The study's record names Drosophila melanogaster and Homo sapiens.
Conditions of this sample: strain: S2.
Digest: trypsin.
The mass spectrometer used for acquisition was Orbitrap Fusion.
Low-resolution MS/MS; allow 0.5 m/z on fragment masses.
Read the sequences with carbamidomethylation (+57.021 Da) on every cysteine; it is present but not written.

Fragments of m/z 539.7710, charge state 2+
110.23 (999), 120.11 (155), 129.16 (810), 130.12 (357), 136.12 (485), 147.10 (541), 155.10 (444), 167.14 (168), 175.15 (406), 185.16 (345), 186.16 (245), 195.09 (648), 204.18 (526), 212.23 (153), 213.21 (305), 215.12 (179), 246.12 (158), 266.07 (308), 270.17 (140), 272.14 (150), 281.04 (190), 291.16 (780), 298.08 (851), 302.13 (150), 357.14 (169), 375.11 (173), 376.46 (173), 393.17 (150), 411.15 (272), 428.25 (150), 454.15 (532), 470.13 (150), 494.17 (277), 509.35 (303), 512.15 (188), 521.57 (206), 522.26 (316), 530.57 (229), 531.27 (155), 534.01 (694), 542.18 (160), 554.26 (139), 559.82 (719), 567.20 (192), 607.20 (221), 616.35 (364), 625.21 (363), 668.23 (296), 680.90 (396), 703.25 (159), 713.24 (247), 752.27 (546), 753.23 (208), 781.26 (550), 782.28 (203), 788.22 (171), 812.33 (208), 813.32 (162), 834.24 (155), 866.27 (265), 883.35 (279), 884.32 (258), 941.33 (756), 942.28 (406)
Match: HCLTLYSGK 99%
Chemical formula: C47H75N13O14S
Theoretical neutral mass: 1077.5277 Da
Matched intensity: 41%
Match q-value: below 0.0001
Neutral mass: 1077.527 Da
Residues the ladder does not order: none
Peaks accounted for:
b2+ 298.08
y1-H2O+ 129.16
y3+ 291.16
y8+ 941.33
y7+ 781.26
y1+ 147.10
y4+ 454.15
y2+ 204.18
imm(Y) 136.12
y8+ iso1 942.28
b5+ 625.21
y6+ 668.23
b4-H2O+ 494.17
b3+ 411.15
b5-H2O+ 607.20
y7+ iso1 782.28
y5+ 567.20
b4+ 512.15
b6+ 788.22
b3-H2O+ 393.17
a2+ 270.17